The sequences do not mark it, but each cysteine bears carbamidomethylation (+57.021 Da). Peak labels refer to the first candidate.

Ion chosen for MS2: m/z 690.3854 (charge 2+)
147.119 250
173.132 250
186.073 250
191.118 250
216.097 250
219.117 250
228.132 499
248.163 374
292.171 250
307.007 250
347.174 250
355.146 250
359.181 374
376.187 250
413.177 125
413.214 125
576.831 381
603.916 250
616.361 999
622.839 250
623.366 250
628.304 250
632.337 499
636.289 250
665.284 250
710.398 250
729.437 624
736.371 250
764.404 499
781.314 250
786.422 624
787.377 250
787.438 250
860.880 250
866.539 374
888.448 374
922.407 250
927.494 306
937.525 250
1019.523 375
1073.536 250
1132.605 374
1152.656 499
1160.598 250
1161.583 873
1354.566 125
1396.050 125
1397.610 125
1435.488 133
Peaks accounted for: 248.163 -> y2 +TK, 616.361 -> y6, 729.437 -> y7 +L, 1152.656 -> y11, 576.831 -> y11++, 228.132 -> b2 +VQ, 764.404 -> b7, 1019.523 -> b10 +PTG, 1132.605 -> b11 +L, 632.337 -> y12-NH3++
Leading candidate: VQSQAHLPTGLTK (probable)
Mods: none | Formula: C60H102N18O19 | Calculated monoisotopic mass: 1378.7569 Da | Error: -0.4 ppm | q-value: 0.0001 | Precursor neutral mass: 1378.756 Da

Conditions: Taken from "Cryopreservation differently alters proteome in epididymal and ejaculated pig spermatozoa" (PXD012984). The sample under study is from Sus scrofa domesticus. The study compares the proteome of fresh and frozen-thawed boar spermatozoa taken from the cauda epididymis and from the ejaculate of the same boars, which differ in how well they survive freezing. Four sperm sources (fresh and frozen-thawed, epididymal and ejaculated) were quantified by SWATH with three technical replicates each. Digest: trypsin. Which instrument? TripleTOF 5600.